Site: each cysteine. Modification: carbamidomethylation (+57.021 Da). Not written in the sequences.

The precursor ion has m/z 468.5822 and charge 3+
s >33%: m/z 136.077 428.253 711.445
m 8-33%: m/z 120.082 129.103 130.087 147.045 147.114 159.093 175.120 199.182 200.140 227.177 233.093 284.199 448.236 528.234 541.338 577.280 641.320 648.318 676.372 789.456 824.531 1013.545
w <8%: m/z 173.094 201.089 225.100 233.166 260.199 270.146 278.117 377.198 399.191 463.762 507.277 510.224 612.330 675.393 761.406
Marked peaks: [(147.114, "y1+ +K"), (260.199, "y2+ +I"), (676.372, "y5+ +ETW"), (789.456, "y6+ +L"), (463.762, "y7++ +H"), (1013.545, "y8+ +S"), (507.277, "y8++"), (278.117, "b2+ +YN"), (129.103, "y1-H2O+"), (130.087, "y1-NH3+"), (612.330, "y10-NH3++"), (136.077, "imm Y"), (159.093, "imm W")]
Proposed sequence: YNISHLETWIK
Reliability: confident, 99%
Competing matches: none found
Modifications: none; Formula: C66H98N16O18; Monoisotopic mass: 1402.7245 Da; Bonds covered: 7 of 10; Protein's organism: Trichoplusia ni

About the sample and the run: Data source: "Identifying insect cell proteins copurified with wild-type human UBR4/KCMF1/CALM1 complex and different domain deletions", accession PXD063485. The sample material stems from Trichoplusia ni. Digest: trypsin. Spectra were acquired by HCD fragmentation; the instrument was Orbitrap Exploris 480.